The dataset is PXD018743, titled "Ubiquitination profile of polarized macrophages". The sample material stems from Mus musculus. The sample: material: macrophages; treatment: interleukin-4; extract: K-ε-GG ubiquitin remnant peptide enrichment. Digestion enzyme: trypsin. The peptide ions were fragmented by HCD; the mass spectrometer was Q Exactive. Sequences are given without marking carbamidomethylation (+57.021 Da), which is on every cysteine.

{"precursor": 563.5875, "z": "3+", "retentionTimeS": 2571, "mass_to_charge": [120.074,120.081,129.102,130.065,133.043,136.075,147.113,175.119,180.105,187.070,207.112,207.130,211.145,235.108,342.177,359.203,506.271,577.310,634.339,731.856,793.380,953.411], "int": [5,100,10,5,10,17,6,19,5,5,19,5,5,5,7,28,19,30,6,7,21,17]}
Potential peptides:
  FSCK[GG]VCSEAFPSR - 0.99
Modifications: a diglycine remnant of ubiquitin on K4
Chemical formula: C71H109N21O23S2
Intensity explained: 79%
Bonds covered: 7 of 12
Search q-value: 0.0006
From protein: Zinc finger protein 335 (Znf335, A2A5K6)
Neutral mass: 1687.741 Da
Order taken from the database: F1-S2, C3-V5, S7-E8, P11-S12
Explained peaks:
mz,ion
120.081,immonium F
133.043,immonium C(cam)
175.119,y1
180.105,y3++
207.112,a2
235.108,b2
342.177,y3-NH3
359.203,y3
506.271,y4
577.310,y5
793.380,y7
953.411,y8